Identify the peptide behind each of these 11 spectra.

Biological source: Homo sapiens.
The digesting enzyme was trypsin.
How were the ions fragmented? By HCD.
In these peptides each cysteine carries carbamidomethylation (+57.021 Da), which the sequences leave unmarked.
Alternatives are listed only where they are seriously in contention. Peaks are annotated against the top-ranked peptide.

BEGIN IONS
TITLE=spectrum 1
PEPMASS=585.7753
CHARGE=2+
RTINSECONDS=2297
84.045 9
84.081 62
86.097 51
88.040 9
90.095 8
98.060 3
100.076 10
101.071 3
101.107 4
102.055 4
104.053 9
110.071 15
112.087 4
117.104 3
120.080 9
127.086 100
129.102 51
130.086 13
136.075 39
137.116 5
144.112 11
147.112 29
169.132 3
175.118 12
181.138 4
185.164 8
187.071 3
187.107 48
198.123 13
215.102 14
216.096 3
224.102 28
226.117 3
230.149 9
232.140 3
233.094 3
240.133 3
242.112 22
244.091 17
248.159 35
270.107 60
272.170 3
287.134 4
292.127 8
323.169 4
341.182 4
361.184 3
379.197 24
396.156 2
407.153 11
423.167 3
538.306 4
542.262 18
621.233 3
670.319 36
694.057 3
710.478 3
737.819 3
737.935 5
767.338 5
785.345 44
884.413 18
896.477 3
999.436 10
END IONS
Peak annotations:
84.081	immonium K-NH3
88.040	immonium D
101.107	immonium K
104.053	immonium M
129.102	y1-H2O
130.086	y1-NH3
136.075	immonium Y
144.112	a1
147.112	y1
230.149	y2-H2O
244.091	internal-DGA
248.159	y2
270.107	b2-NH3
287.134	b2
292.127	internal-GAY
379.197	y3
396.156	internal-YMT
407.153	internal-DGAY
423.167	internal-GAYM
542.262	y4
670.319	y6
767.338	y7-H2O
785.345	y7
884.413	y8
999.436	y9
Peptide call: (+43.01)-KDVDGAYMTK [0.98]
Calculated mass: 1169.5387 Da
Mass error: -2.2 ppm
Explained intensity: 55%
Protein match: Keratin, type II cytoskeletal 1 (KRT1, P04264)
Location: 289-298

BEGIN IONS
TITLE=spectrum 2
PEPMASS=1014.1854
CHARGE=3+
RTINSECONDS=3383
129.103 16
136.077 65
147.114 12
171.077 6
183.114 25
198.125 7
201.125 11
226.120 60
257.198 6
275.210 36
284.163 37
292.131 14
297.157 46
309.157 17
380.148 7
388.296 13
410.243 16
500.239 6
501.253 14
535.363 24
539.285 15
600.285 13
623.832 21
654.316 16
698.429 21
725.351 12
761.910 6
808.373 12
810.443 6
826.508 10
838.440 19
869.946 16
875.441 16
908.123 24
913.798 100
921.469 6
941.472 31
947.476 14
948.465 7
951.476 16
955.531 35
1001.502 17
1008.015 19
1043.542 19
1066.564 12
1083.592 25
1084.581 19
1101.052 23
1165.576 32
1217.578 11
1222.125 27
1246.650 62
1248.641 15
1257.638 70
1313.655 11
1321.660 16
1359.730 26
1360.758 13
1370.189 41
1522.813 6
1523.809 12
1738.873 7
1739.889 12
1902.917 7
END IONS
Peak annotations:
129.103	y1-H2O
136.077	immonium Y
147.114	y1
183.114	b2-H2O
198.125	internal-PQ-CO
201.125	b2
226.120	internal-PQ
257.198	y2-H2O
275.210	y2
284.163	b3-H2O
292.131	internal-YQ
297.157	internal-PQA
380.148	internal-YSE
388.296	y3
410.243	internal-PQAL
535.363	y4
539.285	internal-PQALE
623.832	y9++
654.316	internal-PQALED
698.429	y5
761.910	y11++
869.946	y13++
913.798	y22+++
947.476	y23+++
951.476	y14++
955.531	y7
1008.015	y15++
1043.542	y16++
1066.564	y8-NH3
1083.592	y8
1101.052	y17++
1165.576	y18++
1222.125	y19++
1246.650	y9
1248.641	y20-H2O++
1257.638	y20++
1321.660	y21++
1359.730	y10
1370.189	y22++
1522.813	y11
1738.873	y13
1739.889	y13 isotope
Peptide call: ISTPQALEDALYSEYLYQEQYFIKK [0.99]
Calculated mass: 3039.5117 Da
Mass error: +7.4 ppm
Explained intensity: 79%
Protein match: Cell growth regulator with RING finger domain protein 1 (CGRRF1, Q99675)
Location: 120-144

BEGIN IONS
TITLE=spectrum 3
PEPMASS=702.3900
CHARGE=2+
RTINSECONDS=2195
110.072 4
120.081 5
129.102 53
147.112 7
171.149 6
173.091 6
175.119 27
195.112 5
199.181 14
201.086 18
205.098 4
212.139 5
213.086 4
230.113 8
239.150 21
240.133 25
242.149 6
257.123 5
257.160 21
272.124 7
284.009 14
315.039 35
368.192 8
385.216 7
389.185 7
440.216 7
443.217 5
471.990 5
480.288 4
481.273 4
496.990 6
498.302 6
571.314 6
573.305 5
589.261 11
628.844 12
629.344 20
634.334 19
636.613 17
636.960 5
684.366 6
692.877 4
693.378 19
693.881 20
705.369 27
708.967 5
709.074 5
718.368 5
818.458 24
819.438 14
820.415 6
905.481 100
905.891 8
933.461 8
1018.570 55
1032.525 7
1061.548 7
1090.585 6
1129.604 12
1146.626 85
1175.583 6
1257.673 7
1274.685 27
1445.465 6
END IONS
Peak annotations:
173.091	internal-AT
175.119	y1
230.113	internal-TQ
239.150	b2-H2O
240.133	b2-NH3
242.149	internal-QI
257.123	internal-QQ
257.160	b2
368.192	b3-NH3
385.216	b3
480.288	b4-H2O
481.273	b4-NH3
498.302	b4
628.844	y11-H2O++
629.344	y11-H2O++ isotope
634.334	y5
693.378	precursor-NH3++
693.881	precursor-NH3++ isotope
705.369	y6
818.458	y7
905.481	y8
1018.570	y9
1129.604	b10
1146.626	y10
1274.685	y11
Peptide call: KQQISLATQMVR as its M+1 isotope [0.90]
Calculated mass: 1401.7762 Da
Explained intensity: 61%
Protein match: T-complex protein 1 subunit epsilon (CCT5, P48643)
Location: 514-525

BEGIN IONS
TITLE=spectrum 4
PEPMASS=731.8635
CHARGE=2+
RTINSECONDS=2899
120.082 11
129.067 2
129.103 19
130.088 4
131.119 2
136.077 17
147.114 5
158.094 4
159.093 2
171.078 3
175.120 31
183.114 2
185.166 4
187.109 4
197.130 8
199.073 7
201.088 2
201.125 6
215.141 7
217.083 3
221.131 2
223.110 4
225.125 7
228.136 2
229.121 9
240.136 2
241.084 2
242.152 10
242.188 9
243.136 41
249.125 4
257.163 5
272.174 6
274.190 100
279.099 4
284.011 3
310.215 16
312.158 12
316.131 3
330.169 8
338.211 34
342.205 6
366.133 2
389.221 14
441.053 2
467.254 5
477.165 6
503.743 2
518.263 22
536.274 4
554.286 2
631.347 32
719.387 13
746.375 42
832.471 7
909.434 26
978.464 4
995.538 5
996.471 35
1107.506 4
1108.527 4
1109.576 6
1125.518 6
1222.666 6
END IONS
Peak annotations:
136.077	immonium Y
158.094	y1-NH3
175.120	y1
197.130	a2
199.073	internal-ES-H2O
201.125	internal-DI-CO
215.141	internal-LE-CO
217.083	internal-ES
225.125	b2
229.121	internal-DI
243.136	internal-LE
257.163	y2-NH3
274.190	y2
279.099	internal-YD
310.215	a3
312.158	internal-LES-H2O
330.169	internal-LES
338.211	b3
366.133	internal-SYD
389.221	y3
467.254	b4
518.263	y4
536.274	b5-H2O
554.286	b5
631.347	y5
746.375	y6
909.434	y7
978.464	y8-H2O
996.471	y8
1107.506	y9-H2O
1125.518	y9
Peptide call: (-17.03)-QLLESYDIEDVR [0.99]
Calculated mass: 1461.6987 Da
Mass error: +9.4 ppm
Explained intensity: 76%
Protein match: Unconventional myosin-Vc (MYO5C, Q9NQX4)
Location: 1109-1120

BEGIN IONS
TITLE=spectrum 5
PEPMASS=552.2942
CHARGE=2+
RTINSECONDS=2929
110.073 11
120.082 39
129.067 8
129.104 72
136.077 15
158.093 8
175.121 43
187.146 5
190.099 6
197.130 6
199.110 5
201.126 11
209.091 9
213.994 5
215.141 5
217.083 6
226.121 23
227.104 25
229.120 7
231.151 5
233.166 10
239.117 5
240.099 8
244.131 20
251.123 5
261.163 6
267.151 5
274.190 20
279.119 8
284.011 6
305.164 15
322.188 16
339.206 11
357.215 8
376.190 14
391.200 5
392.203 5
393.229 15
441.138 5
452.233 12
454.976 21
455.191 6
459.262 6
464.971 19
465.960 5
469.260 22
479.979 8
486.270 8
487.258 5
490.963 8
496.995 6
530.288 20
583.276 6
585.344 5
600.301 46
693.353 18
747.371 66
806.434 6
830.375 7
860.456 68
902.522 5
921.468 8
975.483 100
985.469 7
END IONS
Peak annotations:
120.082	immonium F
158.093	y1-NH3
175.121	y1
201.126	internal-DL-CO
226.121	b2-H2O
227.104	b2-NH3
229.120	internal-DL
233.166	internal-LF-CO
244.131	b2
251.123	internal-FM-CO
261.163	internal-LF
279.119	internal-FM
305.164	y2-NH3
322.188	y2
339.206	b3-H2O
357.215	b3
376.190	internal-DLF
392.203	internal-LFM
452.233	y3-NH3
469.260	y3
486.270	b4-H2O
487.258	b4-NH3
583.276	y4-NH3
600.301	y4
747.371	y5
860.456	y6
975.483	y7
Peptide call: KDLFMFFR [0.99]
Calculated mass: 1102.5634 Da
Mass error: +9.5 ppm
Explained intensity: 61%
Protein match: Centromere protein P (CENPP, Q6IPU0)
Location: 161-168
Probable second peptide in the scan: QQTDFLDIYHAFR (3+), giving y3 393.229, y4 530.288, y5 693.353, y6 806.434, y7 921.468

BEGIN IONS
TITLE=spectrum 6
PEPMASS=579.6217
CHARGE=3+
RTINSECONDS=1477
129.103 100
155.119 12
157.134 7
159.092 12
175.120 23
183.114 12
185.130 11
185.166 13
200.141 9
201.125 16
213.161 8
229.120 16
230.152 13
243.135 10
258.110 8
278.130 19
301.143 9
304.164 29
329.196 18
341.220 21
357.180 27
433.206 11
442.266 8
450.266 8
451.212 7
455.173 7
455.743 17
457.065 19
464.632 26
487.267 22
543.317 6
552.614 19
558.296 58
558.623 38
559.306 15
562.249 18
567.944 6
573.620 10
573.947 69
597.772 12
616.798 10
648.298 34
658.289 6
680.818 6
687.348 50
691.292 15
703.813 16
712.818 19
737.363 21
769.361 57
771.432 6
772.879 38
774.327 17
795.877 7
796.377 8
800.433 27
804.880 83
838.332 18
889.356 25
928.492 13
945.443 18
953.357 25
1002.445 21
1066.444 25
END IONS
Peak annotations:
175.120	y1
183.114	b2-NH3
200.141	b2
304.164	y2
433.206	y3
442.266	b4
450.266	b8++
543.317	b5
562.249	y4
573.620	precursor-H2O+++
573.947	precursor-NH3+++
597.772	y9++
648.298	y10++
680.818	y11-CH4SO++
691.292	y5
703.813	y11-H2O++
712.818	y11++
737.363	y12-CH4SO++
769.361	y12++
772.879	y13-CH4SO++
774.327	y6-CH4SO
795.877	y13-H2O++
796.377	y13-H2O++ isotope
804.880	y13++
838.332	y6
889.356	y7-CH4SO
953.357	y7
1002.445	y8-CH4SO
1066.444	y8
Peptide call: KALETKLDM(+15.99)EEEER [0.99]
Calculated mass: 1735.8298 Da
Mass error: +7.7 ppm
Explained intensity: 49%
Protein match: Kinesin-like protein KIF3A (KIF3A, Q9Y496)
Location: 431-444

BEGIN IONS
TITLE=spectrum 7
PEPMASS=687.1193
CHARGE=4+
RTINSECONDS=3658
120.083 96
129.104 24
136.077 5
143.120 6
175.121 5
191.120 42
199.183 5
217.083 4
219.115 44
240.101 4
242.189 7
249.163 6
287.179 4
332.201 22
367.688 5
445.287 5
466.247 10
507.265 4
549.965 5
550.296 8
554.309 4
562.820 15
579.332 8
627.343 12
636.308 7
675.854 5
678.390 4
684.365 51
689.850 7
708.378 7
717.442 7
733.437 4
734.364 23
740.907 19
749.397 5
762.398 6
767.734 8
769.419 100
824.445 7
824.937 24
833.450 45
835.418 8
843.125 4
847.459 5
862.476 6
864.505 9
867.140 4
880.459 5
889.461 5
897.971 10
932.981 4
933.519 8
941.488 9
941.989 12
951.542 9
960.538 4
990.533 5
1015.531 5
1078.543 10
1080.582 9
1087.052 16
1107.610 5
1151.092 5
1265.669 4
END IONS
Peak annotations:
120.083	immonium F
175.121	y1
191.120	a2
217.083	internal-SE
219.115	b2
242.189	internal-LK
332.201	b3
445.287	b4
466.247	y4
554.309	y9-NH3++
562.820	y9++
579.332	y5
627.343	y10++
675.854	y11-NH3++
684.365	y11++
708.378	y6
717.442	b7
740.907	y12++
767.734	y20+++
769.419	y13++
824.445	y14-H2O++
824.937	y14-NH3++
833.450	y14++
843.125	y22+++
847.459	y7-NH3
864.505	b8
889.461	y15-NH3++
897.971	y15++
932.981	b17-NH3++
951.542	b9
960.538	y8-NH3
1078.543	y19-NH3++
1080.582	b10
1087.052	y19++
1107.610	y9-NH3
1151.092	y20++
1265.669	b12
Peptide call: FALLKGSFSEQGINEFLRELSFGR [0.99]
Calculated mass: 2744.4286 Da
Mass error: +7.1 ppm
Explained intensity: 77%
Protein match: Protein disulfide-isomerase A6 (PDIA6, Q15084)
Location: 369-392

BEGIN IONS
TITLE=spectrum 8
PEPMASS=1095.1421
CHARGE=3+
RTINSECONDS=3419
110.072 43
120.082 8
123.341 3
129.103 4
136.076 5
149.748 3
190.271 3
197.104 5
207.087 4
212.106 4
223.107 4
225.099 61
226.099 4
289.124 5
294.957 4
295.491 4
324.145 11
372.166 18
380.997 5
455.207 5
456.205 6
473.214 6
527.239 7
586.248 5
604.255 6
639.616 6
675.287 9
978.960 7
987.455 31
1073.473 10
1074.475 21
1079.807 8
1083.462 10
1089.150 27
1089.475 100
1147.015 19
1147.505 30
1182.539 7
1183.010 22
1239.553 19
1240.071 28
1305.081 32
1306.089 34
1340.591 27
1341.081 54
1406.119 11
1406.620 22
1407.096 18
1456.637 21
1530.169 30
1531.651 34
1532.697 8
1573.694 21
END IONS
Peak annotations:
110.072	immonium H
120.082	immonium F
197.104	a2
207.087	b2-H2O
225.099	b2
226.099	b2 isotope
372.166	b3
455.207	b4-H2O
473.214	b4
586.248	b5-H2O
604.255	b5
675.287	b6
987.455	y16++
1073.473	y18++
1089.150	precursor-H2O+++
1089.475	precursor-NH3+++
1147.015	y19++
1182.539	y20++
1239.553	y21++
1305.081	y22++
1340.591	y23++
1341.081	y23++ isotope
1406.119	y24++
1406.620	y24++ isotope
1456.637	y25++
1530.169	y26++
1573.694	y27++
Peptide call: HSFTMAMNAFGDMTSEEFRQVMNGFQNR [0.90]
Calculated mass: 3282.4103 Da
Mass error: -1.8 ppm
Explained intensity: 67%
Protein match: Procathepsin L (CTSL, P07711)
Location: 71-98

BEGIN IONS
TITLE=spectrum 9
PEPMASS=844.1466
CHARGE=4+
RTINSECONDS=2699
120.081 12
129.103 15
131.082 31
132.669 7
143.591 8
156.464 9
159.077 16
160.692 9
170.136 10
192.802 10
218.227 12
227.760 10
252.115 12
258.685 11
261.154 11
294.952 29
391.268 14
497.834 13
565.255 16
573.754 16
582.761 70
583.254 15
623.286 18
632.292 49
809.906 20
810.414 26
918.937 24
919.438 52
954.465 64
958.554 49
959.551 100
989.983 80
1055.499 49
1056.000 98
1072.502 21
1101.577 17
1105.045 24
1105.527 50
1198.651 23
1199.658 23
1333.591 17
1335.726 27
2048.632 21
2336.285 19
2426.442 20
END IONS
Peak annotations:
120.081	immonium F
129.103	y1-H2O
131.082	y2++
159.077	b2
261.154	y2
573.754	b12-H2O++
582.761	b12++
623.286	b13-H2O++
632.292	b13++
809.906	y14++
810.414	y14++ isotope
918.937	y16++
919.438	y16++ isotope
954.465	y17++
989.983	y18++
1055.499	y19++
1056.000	y19++ isotope
1101.577	y9
1105.045	y20++
1198.651	y10
1199.658	y10 isotope
Peptide call: SASDSSGKQSTQVMAASMSAFDPLKNQDEINK as its M+1 isotope [0.90]
Calculated mass: 3371.5609 Da
Explained intensity: 59%
Protein match: Protein TFG (TFG, Q92734)
Location: 148-179

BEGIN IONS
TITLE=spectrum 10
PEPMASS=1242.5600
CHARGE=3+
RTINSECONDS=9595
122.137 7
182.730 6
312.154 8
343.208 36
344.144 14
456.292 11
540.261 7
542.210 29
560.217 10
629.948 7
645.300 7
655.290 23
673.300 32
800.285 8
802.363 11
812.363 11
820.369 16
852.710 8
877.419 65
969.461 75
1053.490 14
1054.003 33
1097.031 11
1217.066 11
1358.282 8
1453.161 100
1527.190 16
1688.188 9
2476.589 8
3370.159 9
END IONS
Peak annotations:
312.154	b3-H2O
343.208	y3
344.144	internal-LDD
456.292	y4
542.210	b5-H2O
560.217	b5
655.290	b6-H2O
673.300	b6
802.363	b7-H2O
820.369	b7
877.419	y18++
969.461	y20++
1053.490	y22++
1097.031	y23++
1217.066	y25-NH3++
1453.161	y29++
Peptide call: DTLDDLFPNEDEQSPAPSPGGGDVSGQHGGYEIPAR as its M+1 isotope [0.85]
Calculated mass: 3723.6561 Da
Explained intensity: 77%
Protein match: Kinesin light chain 2 (KLC2, Q9H0B6)
Location: 162-197

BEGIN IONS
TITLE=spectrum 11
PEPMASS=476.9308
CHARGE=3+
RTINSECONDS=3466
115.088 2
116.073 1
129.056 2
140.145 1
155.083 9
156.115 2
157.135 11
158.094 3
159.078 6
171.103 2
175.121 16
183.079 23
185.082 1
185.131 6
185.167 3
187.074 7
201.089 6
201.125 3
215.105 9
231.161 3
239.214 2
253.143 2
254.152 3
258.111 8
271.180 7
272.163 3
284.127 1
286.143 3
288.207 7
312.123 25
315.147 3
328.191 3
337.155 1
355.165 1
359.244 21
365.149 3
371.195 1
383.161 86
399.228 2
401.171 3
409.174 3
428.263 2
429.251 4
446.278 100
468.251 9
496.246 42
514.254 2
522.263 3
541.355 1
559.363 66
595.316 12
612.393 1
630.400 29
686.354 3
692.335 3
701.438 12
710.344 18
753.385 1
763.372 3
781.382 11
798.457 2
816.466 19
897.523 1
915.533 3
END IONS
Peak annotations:
116.073	a1
157.135	internal-AI-CO
158.094	y1-NH3
159.078	internal-SA
175.121	y1
183.079	b2-H2O
185.131	internal-AI
187.074	internal-GE
201.089	b2
201.125	internal-LS
215.105	internal-VD
254.152	internal-ALS-H2O
258.111	internal-GEA
271.180	y2-NH3
272.163	internal-ALS
286.143	internal-VDA
288.207	y2
312.123	b3-H2O
328.191	internal-IVD
359.244	y3
371.195	internal-GEAI
383.161	b4-H2O
399.228	internal-AIVD
401.171	b4
428.263	y4-H2O
429.251	y4-NH3
446.278	y4
496.246	b5-H2O
514.254	b5
541.355	y5-H2O
559.363	y5
595.316	b6-H2O
612.393	y6-H2O
630.400	y6
701.438	y7
710.344	b7-H2O
781.382	b8-H2O
798.457	y8-H2O
816.466	y8
897.523	y9-H2O
915.533	y9
Peptide call: (+42.01)-TGEAIVDAALSALR [0.99]
Calculated mass: 1427.7620 Da
Mass error: +6.0 ppm
Explained intensity: 90%
Protein match: Protein disulfide-isomerase A6 (PDIA6, Q15084)
Location: 119-132